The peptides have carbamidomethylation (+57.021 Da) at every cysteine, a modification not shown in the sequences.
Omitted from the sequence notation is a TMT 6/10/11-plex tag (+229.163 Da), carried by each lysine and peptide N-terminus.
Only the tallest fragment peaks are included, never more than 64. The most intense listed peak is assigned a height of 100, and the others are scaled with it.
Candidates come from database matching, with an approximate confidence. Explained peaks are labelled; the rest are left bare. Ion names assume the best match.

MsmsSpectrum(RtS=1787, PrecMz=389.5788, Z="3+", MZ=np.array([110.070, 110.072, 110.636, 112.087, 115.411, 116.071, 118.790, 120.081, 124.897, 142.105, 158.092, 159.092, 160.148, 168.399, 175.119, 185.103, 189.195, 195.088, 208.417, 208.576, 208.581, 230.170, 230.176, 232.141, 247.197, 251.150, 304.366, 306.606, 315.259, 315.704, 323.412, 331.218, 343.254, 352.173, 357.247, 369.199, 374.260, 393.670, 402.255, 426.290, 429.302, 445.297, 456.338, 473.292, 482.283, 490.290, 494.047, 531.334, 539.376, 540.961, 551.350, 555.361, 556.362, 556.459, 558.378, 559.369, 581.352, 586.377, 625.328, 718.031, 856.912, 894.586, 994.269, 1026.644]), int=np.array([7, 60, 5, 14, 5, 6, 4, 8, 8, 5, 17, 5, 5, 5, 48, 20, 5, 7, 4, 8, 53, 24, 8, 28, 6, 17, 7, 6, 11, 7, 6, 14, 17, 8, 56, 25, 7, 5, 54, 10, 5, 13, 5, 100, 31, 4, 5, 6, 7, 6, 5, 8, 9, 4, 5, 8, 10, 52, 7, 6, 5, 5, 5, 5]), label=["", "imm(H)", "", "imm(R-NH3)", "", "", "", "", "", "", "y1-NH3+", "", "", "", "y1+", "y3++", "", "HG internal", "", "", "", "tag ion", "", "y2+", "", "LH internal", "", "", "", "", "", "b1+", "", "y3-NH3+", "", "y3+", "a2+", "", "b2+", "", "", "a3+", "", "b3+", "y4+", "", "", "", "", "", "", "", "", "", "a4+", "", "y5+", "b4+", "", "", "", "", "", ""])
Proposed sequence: TAALVLHGR [very strong]
PTMs: only the fixed ones; Chemical formula: C49[13C]4H92N15[15N]O13; Precursor error: +1.0 ppm; Intensity explained: 60%; Cleavages seen: 8 of 8; Observed mass: 1165.715 Da; Residues whose order the peaks leave open: none

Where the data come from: Species: Homo sapiens. The sample: run type: fraction series; material: cells; fraction: 7. The proteins had been digested by trypsin. Data were collected with HCD fragmentation on Q Exactive HF.